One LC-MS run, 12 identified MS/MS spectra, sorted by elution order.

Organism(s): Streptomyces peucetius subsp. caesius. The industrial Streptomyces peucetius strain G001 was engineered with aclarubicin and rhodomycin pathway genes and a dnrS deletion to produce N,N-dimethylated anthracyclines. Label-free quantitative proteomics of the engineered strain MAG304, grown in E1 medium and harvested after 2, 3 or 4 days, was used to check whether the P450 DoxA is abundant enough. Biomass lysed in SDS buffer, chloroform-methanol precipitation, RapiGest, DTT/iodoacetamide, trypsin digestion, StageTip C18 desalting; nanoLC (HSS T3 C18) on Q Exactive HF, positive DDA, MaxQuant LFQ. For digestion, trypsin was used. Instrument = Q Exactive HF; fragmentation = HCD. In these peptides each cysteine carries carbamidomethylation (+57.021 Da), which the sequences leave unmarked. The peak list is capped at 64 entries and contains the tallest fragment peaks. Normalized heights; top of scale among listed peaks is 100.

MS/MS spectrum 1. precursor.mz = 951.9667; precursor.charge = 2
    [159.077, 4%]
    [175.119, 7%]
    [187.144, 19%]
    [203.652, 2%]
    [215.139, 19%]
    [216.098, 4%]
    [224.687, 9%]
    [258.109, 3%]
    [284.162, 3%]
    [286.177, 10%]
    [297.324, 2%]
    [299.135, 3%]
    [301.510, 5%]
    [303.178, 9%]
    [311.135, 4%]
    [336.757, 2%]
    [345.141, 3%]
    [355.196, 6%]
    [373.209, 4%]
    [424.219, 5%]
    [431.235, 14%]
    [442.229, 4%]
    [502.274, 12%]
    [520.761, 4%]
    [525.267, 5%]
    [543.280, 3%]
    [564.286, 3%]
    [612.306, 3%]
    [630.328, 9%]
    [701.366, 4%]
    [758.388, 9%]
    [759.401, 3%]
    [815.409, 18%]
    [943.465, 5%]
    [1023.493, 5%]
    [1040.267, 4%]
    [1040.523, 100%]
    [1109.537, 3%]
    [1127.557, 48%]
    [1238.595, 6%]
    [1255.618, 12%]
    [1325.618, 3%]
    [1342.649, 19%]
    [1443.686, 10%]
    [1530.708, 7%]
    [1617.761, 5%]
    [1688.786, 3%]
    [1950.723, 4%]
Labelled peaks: 159.077 internal AS; 175.119 y1; 187.144 a2; 215.139 b2; 216.098 internal SQ; 286.177 b3; 303.178 y3; 355.196 b4-H2O; 373.209 b4; 431.235 y5; 442.229 b5-H2O; 502.274 y6; 520.761 y12²⁺; 543.280 b6-H2O; 564.286 y13²⁺; 630.328 y7; 701.366 y8; 758.388 y9; 815.409 y10; 943.465 y11; 1023.493 y12-NH3; 1040.523 y12; 1109.537 y13-H2O; 1127.557 y13; 1238.595 y14-NH3; 1255.618 y14; 1325.618 y15-NH3; 1342.649 y15; 1443.686 y16; 1530.708 y17; 1617.761 y18; 1688.786 y19
Top hit: TLASSTSQSPQGGAQAGAGAR
Confidence in the match: secure
Modifications: none
Mass error: -0.1 ppm

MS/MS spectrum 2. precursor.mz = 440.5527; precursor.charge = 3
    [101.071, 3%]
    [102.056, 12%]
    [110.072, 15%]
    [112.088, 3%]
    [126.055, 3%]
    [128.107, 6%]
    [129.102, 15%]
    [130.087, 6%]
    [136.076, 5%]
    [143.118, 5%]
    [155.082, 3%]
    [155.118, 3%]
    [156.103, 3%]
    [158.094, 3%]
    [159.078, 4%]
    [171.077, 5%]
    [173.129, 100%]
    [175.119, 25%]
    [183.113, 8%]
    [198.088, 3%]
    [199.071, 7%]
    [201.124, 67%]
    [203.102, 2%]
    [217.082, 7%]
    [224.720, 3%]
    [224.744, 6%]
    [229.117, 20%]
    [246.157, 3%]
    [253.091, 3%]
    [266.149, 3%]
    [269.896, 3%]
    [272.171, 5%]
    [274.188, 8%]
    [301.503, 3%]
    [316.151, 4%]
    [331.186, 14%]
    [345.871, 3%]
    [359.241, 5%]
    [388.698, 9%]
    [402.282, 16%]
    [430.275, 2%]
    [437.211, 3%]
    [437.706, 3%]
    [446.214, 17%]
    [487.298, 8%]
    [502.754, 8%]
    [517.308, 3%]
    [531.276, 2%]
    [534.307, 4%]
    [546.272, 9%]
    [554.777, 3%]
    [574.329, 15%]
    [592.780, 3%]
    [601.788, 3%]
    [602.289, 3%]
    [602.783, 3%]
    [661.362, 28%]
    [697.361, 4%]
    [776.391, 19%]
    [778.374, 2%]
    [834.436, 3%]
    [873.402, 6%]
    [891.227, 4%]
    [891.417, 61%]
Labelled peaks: 102.056 imm(E); 112.088 imm(R-NH3); 158.094 y1-NH3; 175.119 y1; 199.071 internal ES-H2O; 201.124 a2; 217.082 internal ES; 229.117 b2; 274.188 y2; 316.151 b3; 331.186 y6²⁺; 388.698 y7²⁺; 402.282 y3; 437.211 y8-H2O²⁺; 446.214 y8²⁺; 502.754 y9²⁺; 517.308 y4; 546.272 y10²⁺; 574.329 y5; 601.788 y11-H2O²⁺; 602.289 y11-H2O²⁺ isotope; 661.362 y6; 776.391 y7; 873.402 y8-H2O; 891.417 y8
Top hit: VESIDDSGDKVR
Confidence in the match: secure
Modifications: none
Mass error: -0.2 ppm

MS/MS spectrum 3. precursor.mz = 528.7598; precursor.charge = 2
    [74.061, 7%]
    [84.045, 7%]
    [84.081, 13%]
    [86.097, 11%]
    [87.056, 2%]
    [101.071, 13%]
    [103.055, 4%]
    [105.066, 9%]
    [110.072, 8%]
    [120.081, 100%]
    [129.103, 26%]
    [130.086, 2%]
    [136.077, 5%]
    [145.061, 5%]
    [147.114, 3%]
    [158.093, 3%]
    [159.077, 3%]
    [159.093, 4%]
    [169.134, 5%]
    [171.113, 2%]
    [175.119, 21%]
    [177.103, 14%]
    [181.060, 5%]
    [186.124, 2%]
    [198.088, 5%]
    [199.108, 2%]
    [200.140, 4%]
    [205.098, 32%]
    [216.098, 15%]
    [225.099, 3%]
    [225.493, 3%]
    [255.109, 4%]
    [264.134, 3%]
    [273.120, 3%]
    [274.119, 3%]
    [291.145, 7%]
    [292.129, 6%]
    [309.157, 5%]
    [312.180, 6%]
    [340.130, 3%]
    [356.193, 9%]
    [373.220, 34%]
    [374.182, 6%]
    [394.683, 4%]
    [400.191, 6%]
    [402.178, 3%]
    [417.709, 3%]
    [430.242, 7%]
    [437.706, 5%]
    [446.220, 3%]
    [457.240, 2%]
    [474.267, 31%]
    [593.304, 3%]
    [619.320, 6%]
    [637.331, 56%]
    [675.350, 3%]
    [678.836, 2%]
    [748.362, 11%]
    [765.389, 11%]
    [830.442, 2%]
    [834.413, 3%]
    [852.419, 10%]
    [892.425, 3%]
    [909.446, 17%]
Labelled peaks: 74.061 imm(T); 84.045 imm(Q-NH3); 101.071 imm(Q); 120.081 imm(F); 136.077 imm(Y); 145.061 internal GS; 158.093 y1-NH3; 171.113 internal TP-CO; 175.119 y1; 177.103 a2; 198.088 internal SQ-H2O; 199.108 internal TP; 205.098 b2; 216.098 internal SQ; 255.109 internal GSQ-H2O; 264.134 a3; 273.120 internal GSQ; 274.119 b3-H2O; 292.129 b3; 356.193 y3-NH3; 373.220 y3; 402.178 b4-H2O; 417.709 y7-H2O²⁺; 446.220 y8-H2O²⁺; 457.240 y4-NH3; 474.267 y4; 619.320 y5-H2O; 637.331 y5; 748.362 y6-NH3; 765.389 y6; 834.413 y7-H2O; 852.419 y7; 892.425 y8-NH3; 909.446 y8
Top hit: FGSQYTPTR
Confidence in the match: secure
Modifications: none
Mass error: +1.4 ppm

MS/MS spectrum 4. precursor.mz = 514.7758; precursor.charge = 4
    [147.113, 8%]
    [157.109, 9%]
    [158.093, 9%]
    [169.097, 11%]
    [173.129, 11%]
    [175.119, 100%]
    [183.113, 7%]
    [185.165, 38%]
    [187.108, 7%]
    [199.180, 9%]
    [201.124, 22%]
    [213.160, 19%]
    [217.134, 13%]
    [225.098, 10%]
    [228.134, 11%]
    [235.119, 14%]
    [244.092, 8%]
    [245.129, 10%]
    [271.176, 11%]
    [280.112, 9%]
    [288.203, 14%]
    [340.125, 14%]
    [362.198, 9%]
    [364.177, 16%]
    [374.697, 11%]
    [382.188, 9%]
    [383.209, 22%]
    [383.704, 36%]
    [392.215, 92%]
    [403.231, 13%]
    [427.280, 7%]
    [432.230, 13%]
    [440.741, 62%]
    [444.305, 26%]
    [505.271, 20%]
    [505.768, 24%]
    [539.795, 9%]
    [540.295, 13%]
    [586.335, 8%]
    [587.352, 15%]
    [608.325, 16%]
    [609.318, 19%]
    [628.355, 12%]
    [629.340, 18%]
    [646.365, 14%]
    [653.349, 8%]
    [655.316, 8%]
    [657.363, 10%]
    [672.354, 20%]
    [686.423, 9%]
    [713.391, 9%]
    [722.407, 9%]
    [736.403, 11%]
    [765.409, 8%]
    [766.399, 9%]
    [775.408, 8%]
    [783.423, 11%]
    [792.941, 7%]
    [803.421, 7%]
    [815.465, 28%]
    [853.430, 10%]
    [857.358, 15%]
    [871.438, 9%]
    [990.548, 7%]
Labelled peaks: 157.109 y1-H2O; 158.093 y1-NH3; 175.119 y1; 539.795 y8²⁺; 608.325 y9²⁺; 672.354 y10²⁺; 713.391 b6; 736.403 y11²⁺; 775.408 y6; 792.941 y12²⁺
Top hit: VNEELKQHFRPEFLNR
Confidence in the match: probable
Modifications: none
Mass error: +4.4 ppm

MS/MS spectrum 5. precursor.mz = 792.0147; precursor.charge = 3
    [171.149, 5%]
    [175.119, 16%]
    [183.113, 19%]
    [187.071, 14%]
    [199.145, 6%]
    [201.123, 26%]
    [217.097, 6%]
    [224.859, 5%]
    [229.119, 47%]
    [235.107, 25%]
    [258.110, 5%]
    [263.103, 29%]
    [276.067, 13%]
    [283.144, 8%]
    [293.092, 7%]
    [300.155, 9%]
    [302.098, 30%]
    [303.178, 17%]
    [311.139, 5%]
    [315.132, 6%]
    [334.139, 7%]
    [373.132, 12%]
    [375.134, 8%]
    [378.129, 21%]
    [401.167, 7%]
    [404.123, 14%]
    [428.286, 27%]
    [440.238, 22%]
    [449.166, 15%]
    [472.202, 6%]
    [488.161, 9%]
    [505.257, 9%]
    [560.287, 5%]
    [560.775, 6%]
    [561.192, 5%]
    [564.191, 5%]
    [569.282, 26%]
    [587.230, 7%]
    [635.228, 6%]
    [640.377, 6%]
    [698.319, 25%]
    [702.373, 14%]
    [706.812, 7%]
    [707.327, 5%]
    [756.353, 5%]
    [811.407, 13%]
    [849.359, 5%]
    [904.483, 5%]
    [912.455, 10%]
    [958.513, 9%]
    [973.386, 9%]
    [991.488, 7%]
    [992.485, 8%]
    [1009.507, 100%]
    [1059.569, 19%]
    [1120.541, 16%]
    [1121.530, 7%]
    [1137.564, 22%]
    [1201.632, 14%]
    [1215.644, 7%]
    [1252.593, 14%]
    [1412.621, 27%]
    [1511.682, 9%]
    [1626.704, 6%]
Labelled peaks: 175.119 y1; 187.071 internal DA; 201.123 a2; 229.119 b2; 235.107 internal DF-CO; 258.110 internal ADA; 263.103 internal DF; 276.067 internal CD; 302.098 internal DAD; 303.178 y2; 334.139 internal FDA; 375.134 internal DVC; 378.129 internal DFD; 401.167 internal DADV; 404.123 internal CDQ; 440.238 y3; 449.166 internal DFDA; 505.257 y8²⁺; 560.287 y9-H2O²⁺; 560.775 y9-NH3²⁺; 569.282 y4; 698.319 y5; 706.812 y11²⁺; 756.353 y12²⁺; 811.407 y6; 912.455 y7; 991.488 y8-H2O; 992.485 y8-NH3; 1009.507 y8; 1120.541 y9-NH3; 1137.564 y9; 1252.593 y10; 1412.621 y11; 1511.682 y12; 1626.704 y13
Top hit: IDFDADADVCDQPTLEEHQR
Confidence in the match: secure
Modifications: only the fixed ones
Mass error: +1.8 ppm

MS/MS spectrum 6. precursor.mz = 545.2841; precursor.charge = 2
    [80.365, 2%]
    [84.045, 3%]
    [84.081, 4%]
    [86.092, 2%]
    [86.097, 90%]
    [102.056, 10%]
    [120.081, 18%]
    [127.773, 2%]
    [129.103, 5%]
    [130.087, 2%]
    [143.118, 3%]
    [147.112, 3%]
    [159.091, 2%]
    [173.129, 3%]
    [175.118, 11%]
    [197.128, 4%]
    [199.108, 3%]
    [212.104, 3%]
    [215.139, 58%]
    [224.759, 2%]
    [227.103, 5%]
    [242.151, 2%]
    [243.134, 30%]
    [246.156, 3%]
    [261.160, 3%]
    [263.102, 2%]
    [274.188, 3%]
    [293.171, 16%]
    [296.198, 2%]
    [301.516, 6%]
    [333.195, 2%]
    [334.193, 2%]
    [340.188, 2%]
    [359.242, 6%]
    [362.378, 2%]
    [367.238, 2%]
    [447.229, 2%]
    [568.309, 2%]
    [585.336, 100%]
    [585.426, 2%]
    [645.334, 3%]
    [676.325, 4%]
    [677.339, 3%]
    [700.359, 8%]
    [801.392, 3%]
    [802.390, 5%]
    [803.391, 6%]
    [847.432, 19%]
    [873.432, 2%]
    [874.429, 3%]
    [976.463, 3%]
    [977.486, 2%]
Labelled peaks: 84.045 imm(E-H2O); 86.097 imm(L/I); 102.056 imm(E); 120.081 imm(F); 175.118 y1; 199.108 internal PE-CO; 215.139 a2; 227.103 internal PE; 243.134 b2; 246.156 y2; 263.102 internal FD; 293.171 y5²⁺; 340.188 internal PEI; 359.242 y3; 568.309 y5-NH3; 585.336 y5; 700.359 y6; 847.432 y7
Top hit: LEFDPEIAR
Confidence in the match: probable
Also possible: IEFDPEIAR (outside chance)
Modifications: none
Mass error: +3.1 ppm

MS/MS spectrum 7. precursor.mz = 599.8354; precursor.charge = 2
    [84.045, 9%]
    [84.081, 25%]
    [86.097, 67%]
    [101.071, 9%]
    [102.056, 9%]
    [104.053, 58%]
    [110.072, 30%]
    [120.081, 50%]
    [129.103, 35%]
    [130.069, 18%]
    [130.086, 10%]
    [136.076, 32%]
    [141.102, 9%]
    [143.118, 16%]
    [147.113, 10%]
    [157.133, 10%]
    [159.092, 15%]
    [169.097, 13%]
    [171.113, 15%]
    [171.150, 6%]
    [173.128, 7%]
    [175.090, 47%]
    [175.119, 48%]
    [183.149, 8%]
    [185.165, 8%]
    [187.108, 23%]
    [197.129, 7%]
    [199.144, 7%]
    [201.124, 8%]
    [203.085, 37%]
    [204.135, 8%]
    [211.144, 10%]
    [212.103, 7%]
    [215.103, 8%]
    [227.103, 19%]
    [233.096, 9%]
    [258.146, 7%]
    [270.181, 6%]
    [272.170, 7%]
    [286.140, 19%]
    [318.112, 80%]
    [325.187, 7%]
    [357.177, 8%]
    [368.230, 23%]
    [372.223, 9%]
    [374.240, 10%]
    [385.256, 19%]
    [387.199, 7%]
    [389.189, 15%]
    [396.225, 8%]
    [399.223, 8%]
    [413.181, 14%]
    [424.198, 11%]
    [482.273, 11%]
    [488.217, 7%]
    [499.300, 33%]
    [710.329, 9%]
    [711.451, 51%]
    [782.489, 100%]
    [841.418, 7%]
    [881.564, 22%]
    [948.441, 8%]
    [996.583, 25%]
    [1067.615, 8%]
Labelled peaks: 86.097 imm(L/I); 104.053 imm(M); 143.118 internal VA-CO; 171.113 internal VA; 175.090 a2; 175.119 y1; 183.149 internal PI-CO; 187.108 internal DV-CO; 203.085 b2; 211.144 internal PI; 212.103 internal NP; 215.103 internal DV; 286.140 internal ADV; 318.112 b3; 325.187 internal NPI; 357.177 internal ADVA; 368.230 y3-NH3; 385.256 y3; 399.223 internal DVAL; 482.273 y4-NH3; 488.217 b5; 499.300 y4; 711.451 y6; 782.489 y7; 881.564 y8; 996.583 y9; 1067.615 y10
Top hit: MADVALVNPIR
Confidence in the match: secure
Modifications: none
Mass error: +1.9 ppm

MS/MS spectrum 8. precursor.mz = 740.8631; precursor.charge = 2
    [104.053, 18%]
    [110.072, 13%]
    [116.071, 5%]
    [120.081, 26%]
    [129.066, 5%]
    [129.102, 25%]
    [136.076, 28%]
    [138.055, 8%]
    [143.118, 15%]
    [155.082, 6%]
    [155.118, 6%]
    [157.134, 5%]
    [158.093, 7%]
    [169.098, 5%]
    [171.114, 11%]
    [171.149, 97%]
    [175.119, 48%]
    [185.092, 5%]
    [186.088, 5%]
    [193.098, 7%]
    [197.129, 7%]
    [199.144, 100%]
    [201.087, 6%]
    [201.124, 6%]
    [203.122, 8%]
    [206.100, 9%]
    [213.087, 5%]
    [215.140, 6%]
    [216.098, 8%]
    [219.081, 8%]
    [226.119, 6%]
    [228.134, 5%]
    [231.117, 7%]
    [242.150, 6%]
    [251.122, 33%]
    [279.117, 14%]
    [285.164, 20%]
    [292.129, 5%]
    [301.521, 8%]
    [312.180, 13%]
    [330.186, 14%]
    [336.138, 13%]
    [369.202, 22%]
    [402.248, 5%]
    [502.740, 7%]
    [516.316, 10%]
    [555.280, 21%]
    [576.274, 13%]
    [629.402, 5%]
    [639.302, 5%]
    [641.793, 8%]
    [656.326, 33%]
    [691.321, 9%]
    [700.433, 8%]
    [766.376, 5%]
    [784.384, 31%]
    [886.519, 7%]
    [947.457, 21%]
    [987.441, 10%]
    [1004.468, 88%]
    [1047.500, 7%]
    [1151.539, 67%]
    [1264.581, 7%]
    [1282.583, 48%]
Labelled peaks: 104.053 imm(M); 110.072 imm(H); 120.081 imm(F); 136.076 imm(Y); 158.093 y1-NH3; 171.149 a2; 175.119 y1; 199.144 b2; 203.122 internal VM-CO; 231.117 internal VM; 251.122 internal MF-CO; 279.117 internal MF; 292.129 internal YQ; 312.180 y2; 330.186 b3; 336.138 internal MFG; 369.202 y3; 502.740 y8²⁺; 555.280 y4; 576.274 y9²⁺; 639.302 y5-NH3; 641.793 y10²⁺; 656.326 y5; 691.321 y11²⁺; 766.376 y6-H2O; 784.384 y6; 947.457 y7; 987.441 y8-NH3; 1004.468 y8; 1151.539 y9; 1264.581 y10-H2O; 1282.583 y10
Top hit: VVMFGYQTWGHR
Confidence in the match: secure
Modifications: none
Mass error: +2.4 ppm

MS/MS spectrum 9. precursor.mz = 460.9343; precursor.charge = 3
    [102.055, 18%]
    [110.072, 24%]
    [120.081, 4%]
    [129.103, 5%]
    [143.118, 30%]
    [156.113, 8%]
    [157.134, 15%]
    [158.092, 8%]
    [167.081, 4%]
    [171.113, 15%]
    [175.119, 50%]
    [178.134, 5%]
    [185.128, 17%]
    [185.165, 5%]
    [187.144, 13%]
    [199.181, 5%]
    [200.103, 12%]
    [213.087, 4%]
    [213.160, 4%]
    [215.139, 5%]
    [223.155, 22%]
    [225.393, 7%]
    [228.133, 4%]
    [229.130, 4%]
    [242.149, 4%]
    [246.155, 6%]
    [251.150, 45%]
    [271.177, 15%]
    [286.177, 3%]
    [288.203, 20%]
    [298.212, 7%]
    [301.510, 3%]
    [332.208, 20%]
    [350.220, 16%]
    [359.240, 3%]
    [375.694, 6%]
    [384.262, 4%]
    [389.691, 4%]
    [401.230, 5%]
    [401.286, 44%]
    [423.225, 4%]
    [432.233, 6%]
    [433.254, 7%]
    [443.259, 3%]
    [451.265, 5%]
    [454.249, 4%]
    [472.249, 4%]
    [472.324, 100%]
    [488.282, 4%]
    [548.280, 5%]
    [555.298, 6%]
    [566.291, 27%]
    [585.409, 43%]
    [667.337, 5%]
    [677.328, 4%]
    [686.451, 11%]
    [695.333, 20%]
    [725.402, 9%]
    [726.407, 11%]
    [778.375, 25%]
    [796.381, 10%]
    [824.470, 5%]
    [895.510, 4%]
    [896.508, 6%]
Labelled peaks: 102.055 imm(E); 110.072 imm(H); 157.134 internal LA-CO; 158.092 y1-NH3; 175.119 y1; 185.128 internal LA; 185.165 internal LV-CO; 187.144 internal TL-CO; 213.160 internal LV; 215.139 internal TL; 223.155 a2; 251.150 b2; 271.177 y2-NH3; 286.177 internal TLA; 288.203 y2; 298.212 internal LAL; 332.208 b3-H2O; 350.220 b3; 384.262 y3-NH3; 389.691 b7-H2O²⁺; 401.286 y3; 433.254 b4-H2O; 451.265 b4; 472.324 y4; 548.280 b5-H2O; 566.291 b5; 585.409 y5; 667.337 a6; 677.328 b6-H2O; 686.451 y6; 695.333 b6; 778.375 b7-H2O; 796.381 b7
Top hit: HLVTDETLALLR
Confidence in the match: secure
Modifications: none
Mass error: +2.8 ppm

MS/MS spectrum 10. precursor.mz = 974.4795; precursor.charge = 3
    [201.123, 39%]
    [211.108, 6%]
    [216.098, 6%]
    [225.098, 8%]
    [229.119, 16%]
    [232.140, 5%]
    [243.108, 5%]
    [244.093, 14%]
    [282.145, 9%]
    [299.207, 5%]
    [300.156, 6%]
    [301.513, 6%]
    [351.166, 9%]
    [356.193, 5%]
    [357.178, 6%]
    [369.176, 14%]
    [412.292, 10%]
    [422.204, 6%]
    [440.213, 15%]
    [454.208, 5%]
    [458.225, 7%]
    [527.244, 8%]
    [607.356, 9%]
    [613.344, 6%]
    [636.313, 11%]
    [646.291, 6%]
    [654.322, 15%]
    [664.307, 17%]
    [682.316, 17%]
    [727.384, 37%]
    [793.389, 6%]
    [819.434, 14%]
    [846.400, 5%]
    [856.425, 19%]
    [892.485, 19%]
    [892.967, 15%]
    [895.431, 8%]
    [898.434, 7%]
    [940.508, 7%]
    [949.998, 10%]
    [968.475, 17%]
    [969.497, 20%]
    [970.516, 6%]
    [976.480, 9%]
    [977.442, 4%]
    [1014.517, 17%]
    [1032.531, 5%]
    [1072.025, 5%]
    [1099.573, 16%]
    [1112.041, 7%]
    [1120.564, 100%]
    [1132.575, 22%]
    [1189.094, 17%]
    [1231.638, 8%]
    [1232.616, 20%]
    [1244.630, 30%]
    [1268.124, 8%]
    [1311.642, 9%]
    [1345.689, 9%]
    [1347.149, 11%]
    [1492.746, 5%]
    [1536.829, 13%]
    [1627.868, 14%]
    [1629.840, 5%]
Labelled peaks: 201.123 a2; 211.108 b2-H2O; 225.098 internal SH; 229.119 b2; 243.108 internal GNA; 244.093 internal EGG; 282.145 b3-H2O; 300.156 b3; 357.178 internal LEGG; 369.176 b4-H2O; 440.213 b5-H2O; 458.225 b5; 527.244 b6-H2O; 613.344 y6; 654.322 a7; 664.307 b7-H2O; 682.316 b7; 727.384 y8; 856.425 y9; 892.485 y16²⁺; 895.431 b16²⁺; 949.998 y17²⁺; 968.475 p-H2O³⁺; 1014.517 y18²⁺; 1072.025 y19²⁺; 1112.041 y20-NH3²⁺; 1120.564 y20²⁺; 1132.575 y11; 1189.094 y21²⁺; 1231.638 y12; 1232.616 y22²⁺; 1268.124 y23²⁺; 1311.642 y24²⁺; 1347.149 y25²⁺; 1627.868 y15
Top hit: EVASASHPDEDRPWLVYLEGGPGNAVR
Confidence in the match: secure
Modifications: none
Mass error: +2.2 ppm

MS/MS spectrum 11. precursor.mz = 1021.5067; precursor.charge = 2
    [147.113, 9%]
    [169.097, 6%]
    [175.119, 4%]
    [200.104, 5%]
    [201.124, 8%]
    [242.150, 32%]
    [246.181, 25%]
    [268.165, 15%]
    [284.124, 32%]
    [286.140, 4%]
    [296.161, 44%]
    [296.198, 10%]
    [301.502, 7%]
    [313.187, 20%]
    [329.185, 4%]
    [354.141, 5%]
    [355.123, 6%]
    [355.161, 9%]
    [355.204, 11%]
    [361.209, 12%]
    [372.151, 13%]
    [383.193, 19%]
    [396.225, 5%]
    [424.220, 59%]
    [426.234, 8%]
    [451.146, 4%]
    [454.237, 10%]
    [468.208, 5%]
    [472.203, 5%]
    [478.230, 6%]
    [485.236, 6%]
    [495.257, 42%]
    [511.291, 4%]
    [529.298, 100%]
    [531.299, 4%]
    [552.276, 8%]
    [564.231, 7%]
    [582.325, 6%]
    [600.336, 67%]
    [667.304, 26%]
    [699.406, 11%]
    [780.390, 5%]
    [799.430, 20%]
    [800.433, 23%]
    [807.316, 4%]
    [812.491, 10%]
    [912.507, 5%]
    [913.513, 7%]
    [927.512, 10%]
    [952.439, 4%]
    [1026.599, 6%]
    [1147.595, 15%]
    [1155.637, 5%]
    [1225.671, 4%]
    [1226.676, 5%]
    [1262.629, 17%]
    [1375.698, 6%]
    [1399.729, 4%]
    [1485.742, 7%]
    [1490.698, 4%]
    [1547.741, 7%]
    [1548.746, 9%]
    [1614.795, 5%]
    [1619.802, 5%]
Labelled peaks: 147.113 y1; 169.097 internal AP; 200.104 internal QA; 242.150 internal LQ; 246.181 y2; 268.165 a3; 284.124 internal PAD; 286.140 internal GDI; 296.161 b3; 313.187 internal ALQ; 355.161 internal APAD; 361.209 y3; 372.151 internal QAGD; 383.193 internal PADV; 396.225 a4; 424.220 b4; 451.146 internal DGYD; 478.230 b5-NH3; 495.257 b5; 511.291 y5-H2O; 529.298 y5; 552.276 b6; 582.325 y6-H2O; 600.336 y6; 667.304 b7; 699.406 y7; 780.390 b8; 812.491 y8; 927.512 y9; 952.439 b10; 1147.595 y11; 1262.629 y12
Top hit: (pyro)-QALQAGDIDGYDLVAPADVK
Confidence in the match: secure
Modifications: cyclisation to pyroglutamate on the N-terminus
Mass error: -0.8 ppm

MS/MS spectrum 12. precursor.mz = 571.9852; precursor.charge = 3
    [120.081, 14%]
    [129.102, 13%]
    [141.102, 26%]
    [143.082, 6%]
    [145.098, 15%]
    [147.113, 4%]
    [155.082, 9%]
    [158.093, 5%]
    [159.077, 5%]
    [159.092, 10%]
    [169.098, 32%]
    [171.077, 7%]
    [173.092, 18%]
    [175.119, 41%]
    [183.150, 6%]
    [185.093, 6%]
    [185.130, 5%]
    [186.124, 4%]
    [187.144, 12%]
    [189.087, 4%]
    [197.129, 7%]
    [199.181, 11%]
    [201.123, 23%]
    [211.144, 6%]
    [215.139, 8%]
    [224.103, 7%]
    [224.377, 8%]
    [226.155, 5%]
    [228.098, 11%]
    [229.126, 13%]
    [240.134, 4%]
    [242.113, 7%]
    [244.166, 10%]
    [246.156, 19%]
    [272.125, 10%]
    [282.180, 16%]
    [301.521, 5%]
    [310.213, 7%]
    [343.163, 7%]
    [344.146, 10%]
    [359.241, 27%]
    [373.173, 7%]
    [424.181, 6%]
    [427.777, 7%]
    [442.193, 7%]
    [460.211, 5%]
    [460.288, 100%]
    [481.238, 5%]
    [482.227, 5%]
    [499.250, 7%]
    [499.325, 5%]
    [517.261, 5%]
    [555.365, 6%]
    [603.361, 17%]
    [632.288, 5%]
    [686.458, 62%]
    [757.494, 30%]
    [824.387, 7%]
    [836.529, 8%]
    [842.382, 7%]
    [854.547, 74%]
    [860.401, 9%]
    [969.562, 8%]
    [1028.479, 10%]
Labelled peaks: 141.102 internal PA-CO; 145.098 a2; 155.082 b2-H2O; 158.093 y1-NH3; 159.077 internal TG; 169.098 internal PA; 171.077 internal TS-H2O; 173.092 b2; 175.119 y1; 185.130 internal AL; 187.144 internal LT-CO; 189.087 internal TS; 197.129 internal LT-H2O; 215.139 internal LT; 242.113 b3-H2O; 246.156 y2; 272.125 internal GVD; 282.180 internal PAL; 343.163 b4-H2O; 344.146 internal DLD; 359.241 y3; 373.173 internal TGVD; 427.777 y8²⁺; 460.288 y4; 499.250 b6-H2O; 517.261 b6; 555.365 y5-H2O; 632.288 b7; 686.458 y6; 757.494 y7; 836.529 y8-H2O; 842.382 b9-H2O; 854.547 y8; 860.401 b9
Top hit: ATSTGVDLDPALLTIAR
Confidence in the match: secure
Modifications: none
Mass error: +1.7 ppm